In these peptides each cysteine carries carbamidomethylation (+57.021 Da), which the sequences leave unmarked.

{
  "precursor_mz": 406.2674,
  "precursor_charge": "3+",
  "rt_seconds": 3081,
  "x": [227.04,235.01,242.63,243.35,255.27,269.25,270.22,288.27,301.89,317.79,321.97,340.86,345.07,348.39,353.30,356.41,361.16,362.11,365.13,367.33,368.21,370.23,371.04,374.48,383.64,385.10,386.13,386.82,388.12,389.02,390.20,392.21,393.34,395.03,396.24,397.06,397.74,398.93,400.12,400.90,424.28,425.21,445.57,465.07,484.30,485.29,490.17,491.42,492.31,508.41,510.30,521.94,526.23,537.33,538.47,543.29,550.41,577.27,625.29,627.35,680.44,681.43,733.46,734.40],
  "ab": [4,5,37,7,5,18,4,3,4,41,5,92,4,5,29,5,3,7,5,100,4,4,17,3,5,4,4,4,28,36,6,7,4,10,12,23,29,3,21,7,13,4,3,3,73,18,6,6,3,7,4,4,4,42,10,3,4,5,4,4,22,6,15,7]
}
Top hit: RPGLIPVPVLR
Match confidence: very strong, 99%
Runners-up: n/a
Elemental formula: C57H101N17O12
Precursor error: -1.0 ppm
Measured neutral mass: 1215.780 Da
Stretches of unproven order: R1-L4, P8-V9, L10-R11
Ion assignments:
y4^2+	242.63
b5^2+	269.25
y2	288.27
b6^2+	317.79
y6^2+	340.86
b7^2+	367.33
a4	396.24
y7^2+	397.74
b4	424.28
b4 isotope	425.21
y4	484.30
y4 isotope	485.29
b5	537.33
b5 isotope	538.47
y6	680.44
y6 isotope	681.43
b7	733.46
b7 isotope	734.40

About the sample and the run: Enzyme: trypsin. Fragmentation mode: CID. Fragments were measured at unit resolution, so match them within 0.5 m/z.